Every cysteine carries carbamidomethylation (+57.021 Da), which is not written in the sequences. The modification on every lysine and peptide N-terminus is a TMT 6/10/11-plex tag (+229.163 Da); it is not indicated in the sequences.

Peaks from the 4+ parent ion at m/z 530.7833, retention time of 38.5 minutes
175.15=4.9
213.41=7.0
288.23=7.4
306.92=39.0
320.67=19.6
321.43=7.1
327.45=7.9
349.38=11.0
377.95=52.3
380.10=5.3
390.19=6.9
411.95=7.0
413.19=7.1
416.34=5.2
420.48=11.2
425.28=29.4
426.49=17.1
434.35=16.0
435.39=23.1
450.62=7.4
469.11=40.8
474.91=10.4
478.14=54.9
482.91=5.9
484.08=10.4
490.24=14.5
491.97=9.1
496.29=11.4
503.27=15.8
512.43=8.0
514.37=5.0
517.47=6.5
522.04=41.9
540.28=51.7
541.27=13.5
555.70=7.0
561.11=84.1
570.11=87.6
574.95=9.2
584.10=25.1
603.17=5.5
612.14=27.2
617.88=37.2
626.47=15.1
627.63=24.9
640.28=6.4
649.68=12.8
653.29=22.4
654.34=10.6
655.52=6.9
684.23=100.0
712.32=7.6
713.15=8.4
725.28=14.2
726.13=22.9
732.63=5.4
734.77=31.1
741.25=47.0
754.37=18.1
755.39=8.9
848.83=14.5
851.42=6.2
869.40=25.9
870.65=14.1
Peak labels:
* 175.15 = y1 +R
* 288.23 = y2 +I
* 425.28 = y3 +H
* 540.28 = y4 +D
* 653.29 = y5 +L
* 869.40 = y7 +DT
* 435.39 = y7²⁺
* 491.97 = y8²⁺ +I
* 584.10 = y10²⁺ +PS
* 627.63 = y11²⁺ +S
* 712.32 = y13²⁺ +GL
* 741.25 = y14²⁺ +G
* 390.19 = b1 +C
* 503.27 = b2 +L
* 640.28 = b3 +H
* 320.67 = b3²⁺
* 349.38 = b4²⁺ +G
* 434.35 = b6²⁺ +GL
* 570.11 = b9²⁺ +SPS
* 626.47 = b10²⁺ +I
* 734.77 = b12²⁺ +DT
* 851.42 = y7-H2O
* 482.91 = y8-H2O²⁺
* 574.95 = y10-H2O²⁺
* 377.95 = b5²⁺ or y6²⁺
* 684.23 = y12²⁺ or b11²⁺
* 754.37 = y6 or b5
* 541.27 = y4+i
* 654.34 = y5+i
What it could be: {"CLHGGLSPSIDTLDHIR": "almost certain"}
Precursor error: -0.3 ppm | Share of listed intensity explained: 54% | Cleavages seen: 13 of 16 | Order not fixed by the main ion series: G5-L6, P8-S9, D11-T12

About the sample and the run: The sample material stems from Homo sapiens. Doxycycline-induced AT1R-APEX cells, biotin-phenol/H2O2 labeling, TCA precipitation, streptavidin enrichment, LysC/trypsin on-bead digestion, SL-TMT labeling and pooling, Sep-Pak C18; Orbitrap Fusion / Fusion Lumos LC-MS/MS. The peptides result from digestion with trypsin. The peptide ions were fragmented by CID. MS2 resolution: low (0.5 m/z tolerance).